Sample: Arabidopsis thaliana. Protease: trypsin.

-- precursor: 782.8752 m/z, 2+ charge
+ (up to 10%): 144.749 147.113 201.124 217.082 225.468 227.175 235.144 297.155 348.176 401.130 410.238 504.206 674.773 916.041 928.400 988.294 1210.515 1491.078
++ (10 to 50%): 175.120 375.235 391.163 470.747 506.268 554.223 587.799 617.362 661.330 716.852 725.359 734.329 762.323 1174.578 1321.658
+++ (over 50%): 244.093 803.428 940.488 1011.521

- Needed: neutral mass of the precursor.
  That works out to 1563.736 Da: (m/z − 1.00728) × 2.

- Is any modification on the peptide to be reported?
  No, there is none to report.

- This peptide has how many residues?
  Its length is 13 residues.

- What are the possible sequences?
  DQFYAHGEIESIR
Chance of being right: 99%
Lower-ranked matches: none

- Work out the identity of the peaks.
  175.120 y1; 201.124 SI internal; 217.082 ES internal; 244.093 b2; 375.235 y3; 391.163 b3; 470.747 y8++; 506.268 y9++; 554.223 b4; 587.799 y10++; 617.362 y5; 661.330 y11++; 716.852 y12-NH3++; 725.359 y12++; 734.329 a6; 762.323 b6; 803.428 y7; 940.488 y8; 1011.521 y9; 1174.578 y10; 1321.658 y11

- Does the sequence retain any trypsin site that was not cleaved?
  No missed cleavages.